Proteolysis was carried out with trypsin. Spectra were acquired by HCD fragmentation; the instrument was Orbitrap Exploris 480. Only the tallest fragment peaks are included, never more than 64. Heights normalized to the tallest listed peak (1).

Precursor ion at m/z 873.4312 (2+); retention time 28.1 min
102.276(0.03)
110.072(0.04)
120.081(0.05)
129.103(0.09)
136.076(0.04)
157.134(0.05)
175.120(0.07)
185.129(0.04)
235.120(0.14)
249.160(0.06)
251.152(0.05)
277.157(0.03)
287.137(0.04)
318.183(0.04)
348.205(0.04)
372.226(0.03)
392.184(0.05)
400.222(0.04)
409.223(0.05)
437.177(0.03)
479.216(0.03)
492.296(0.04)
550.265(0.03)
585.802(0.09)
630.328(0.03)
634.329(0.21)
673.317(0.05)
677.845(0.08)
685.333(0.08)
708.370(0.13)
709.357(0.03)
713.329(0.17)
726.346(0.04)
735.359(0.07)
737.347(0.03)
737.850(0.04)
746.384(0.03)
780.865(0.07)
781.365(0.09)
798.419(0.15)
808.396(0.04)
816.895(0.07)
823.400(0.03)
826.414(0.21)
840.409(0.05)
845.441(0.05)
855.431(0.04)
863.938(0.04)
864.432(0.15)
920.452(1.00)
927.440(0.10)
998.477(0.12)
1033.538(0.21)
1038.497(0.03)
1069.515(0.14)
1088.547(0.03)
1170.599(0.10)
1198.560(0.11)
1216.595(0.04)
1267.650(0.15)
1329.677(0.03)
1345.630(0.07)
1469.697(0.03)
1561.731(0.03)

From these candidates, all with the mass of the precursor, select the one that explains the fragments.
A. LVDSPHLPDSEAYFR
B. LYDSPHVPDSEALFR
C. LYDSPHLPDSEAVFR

Candidate C. In terms of matched b and y ions, the counts are 3 for A, 14 for B and 19 for C.

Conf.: very strong
Peak identities: y1 = 175.120, y4 = 492.296, y6 = 708.370, y7 = 823.400, y8 = 920.452, y9 = 1033.538, y10 = 1170.599, y10^2 = 585.802, y11 = 1267.650, y11^2 = 634.329, y12^2 = 677.845, y13^2 = 735.359, y14^2 = 816.895, b2 = 277.157, b3 = 392.184, b4 = 479.216, b6 = 713.329, b7 = 826.414, b9 = 1038.497, b7-H2O = 808.396, a2 = 249.160, a6 = 685.333, a7 = 798.419, p-H2O^2 = 864.432, PH internal = 235.120, HL internal = 251.152, AVF internal = 318.183, PHL internal = 348.205, DSPH internal = 437.177, imm(H) = 110.072, imm(F) = 120.081, imm(Y) = 136.076